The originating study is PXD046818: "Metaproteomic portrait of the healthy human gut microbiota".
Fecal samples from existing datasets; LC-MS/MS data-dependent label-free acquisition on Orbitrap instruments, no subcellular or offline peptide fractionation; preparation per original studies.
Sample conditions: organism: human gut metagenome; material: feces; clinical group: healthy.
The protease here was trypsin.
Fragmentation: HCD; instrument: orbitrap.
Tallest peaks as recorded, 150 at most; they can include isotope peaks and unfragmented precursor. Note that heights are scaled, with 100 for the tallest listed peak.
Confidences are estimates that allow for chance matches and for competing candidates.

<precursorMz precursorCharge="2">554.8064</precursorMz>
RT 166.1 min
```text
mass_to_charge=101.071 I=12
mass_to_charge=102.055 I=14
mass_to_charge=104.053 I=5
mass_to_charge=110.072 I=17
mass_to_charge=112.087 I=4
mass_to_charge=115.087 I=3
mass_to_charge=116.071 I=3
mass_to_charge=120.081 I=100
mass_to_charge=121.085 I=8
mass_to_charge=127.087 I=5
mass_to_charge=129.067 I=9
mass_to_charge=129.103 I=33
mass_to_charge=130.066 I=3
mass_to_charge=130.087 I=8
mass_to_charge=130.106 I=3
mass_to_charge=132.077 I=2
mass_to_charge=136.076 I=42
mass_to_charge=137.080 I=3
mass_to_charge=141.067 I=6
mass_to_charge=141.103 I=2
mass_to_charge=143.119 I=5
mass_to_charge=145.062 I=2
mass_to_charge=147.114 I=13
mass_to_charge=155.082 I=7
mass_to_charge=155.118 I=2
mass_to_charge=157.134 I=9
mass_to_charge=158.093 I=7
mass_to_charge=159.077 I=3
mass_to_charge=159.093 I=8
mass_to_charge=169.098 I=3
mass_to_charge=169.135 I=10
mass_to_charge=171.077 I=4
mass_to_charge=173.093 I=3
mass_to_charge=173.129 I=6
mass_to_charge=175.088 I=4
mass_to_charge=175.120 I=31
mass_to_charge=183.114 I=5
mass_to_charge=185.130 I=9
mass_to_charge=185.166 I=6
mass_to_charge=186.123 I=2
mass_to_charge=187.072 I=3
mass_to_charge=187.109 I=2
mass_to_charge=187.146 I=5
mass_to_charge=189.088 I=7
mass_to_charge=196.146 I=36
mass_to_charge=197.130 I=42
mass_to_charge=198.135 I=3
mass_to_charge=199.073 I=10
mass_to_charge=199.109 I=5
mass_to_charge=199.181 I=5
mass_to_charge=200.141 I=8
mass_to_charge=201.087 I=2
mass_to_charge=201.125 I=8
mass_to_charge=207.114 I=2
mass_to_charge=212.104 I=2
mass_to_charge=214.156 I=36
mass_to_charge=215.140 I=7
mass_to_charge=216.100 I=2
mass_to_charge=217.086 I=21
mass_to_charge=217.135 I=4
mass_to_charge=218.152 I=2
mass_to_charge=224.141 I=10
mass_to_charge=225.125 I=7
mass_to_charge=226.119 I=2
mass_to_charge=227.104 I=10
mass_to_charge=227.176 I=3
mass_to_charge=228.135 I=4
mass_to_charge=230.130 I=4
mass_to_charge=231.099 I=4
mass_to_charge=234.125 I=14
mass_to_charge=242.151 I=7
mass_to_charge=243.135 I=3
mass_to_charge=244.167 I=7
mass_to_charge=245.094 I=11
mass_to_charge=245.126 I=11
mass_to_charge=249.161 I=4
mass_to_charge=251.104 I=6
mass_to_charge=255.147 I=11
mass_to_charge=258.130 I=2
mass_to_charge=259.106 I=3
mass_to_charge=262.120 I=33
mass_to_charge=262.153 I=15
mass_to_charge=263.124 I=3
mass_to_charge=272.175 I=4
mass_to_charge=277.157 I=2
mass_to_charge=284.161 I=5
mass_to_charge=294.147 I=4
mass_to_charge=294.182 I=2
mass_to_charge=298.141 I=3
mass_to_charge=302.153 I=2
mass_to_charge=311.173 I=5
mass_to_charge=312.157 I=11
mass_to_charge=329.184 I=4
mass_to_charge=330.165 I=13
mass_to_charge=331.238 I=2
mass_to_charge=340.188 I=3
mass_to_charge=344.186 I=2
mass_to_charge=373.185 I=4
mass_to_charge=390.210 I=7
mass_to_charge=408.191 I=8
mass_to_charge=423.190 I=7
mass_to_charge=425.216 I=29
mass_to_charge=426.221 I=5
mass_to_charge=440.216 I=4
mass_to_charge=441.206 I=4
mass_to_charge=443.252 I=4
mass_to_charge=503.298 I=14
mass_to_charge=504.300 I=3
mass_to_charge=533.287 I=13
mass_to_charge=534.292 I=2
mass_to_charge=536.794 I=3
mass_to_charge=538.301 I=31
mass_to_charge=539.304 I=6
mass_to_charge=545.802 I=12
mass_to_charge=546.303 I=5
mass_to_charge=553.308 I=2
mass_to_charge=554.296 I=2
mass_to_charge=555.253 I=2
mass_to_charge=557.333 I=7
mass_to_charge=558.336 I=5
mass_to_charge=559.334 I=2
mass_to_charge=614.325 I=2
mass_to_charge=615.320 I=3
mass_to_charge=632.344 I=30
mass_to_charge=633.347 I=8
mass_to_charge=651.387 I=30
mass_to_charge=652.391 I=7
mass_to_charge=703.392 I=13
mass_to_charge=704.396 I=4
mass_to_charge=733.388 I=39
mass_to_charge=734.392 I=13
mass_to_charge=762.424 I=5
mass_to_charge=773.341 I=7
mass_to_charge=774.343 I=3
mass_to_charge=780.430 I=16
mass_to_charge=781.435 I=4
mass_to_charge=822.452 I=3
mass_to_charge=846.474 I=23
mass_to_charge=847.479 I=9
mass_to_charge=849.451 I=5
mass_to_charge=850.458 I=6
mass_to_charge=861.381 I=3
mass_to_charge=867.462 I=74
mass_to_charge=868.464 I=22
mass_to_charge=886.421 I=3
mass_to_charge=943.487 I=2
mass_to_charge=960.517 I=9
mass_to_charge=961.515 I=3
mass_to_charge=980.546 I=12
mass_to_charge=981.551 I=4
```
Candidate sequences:
* QLSELIYSR (99%)
PTMs: none | Formula: C49H81N13O16 | Mass error: +5.2 ppm | Explained intensity: 36% | Cleavages seen: 8 of 8 | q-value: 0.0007 | Precursor neutral mass: 1107.598 Da | Residues whose order the peaks leave open: none
Identified fragments: 867.462 y7, 136.076 immonium Y, 214.156 a2, 175.120 y1, 538.301 y4, 651.387 y5, 425.216 y3, 868.464 y7 M+1, 780.430 y6, 262.153 y2, 102.055 immonium E, 330.165 int. LSE, 101.071 a1, 545.802 p-H2O++, 980.546 y8, 312.157 b3-NH3, 245.126 y2-NH3, 224.141 b2-H2O, 408.191 y3-NH3, 242.151 b2, 158.093 y1-NH3, 225.125 b2-NH3, 652.391 y5 M+1, 539.304 y4 M+1, 762.424 y6-H2O, 311.173 b3-H2O, 849.451 y7-H2O, 546.303 p-H2O++ M+1, 426.221 y3 M+1, 112.087 immonium R-NH3, 440.216 b4-H2O, 781.435 y6 M+1, 981.551 y8 M+1, 329.184 b3, 443.252 int. LSEL, 137.080 immonium Y M+1
Likely also present: FNLTEIQSR (2+, m/z 554.29): 262.120 b2, 390.210 y3, 503.298 y4, 632.344 y5, 733.388 y6, 846.474 y7, 960.517 y8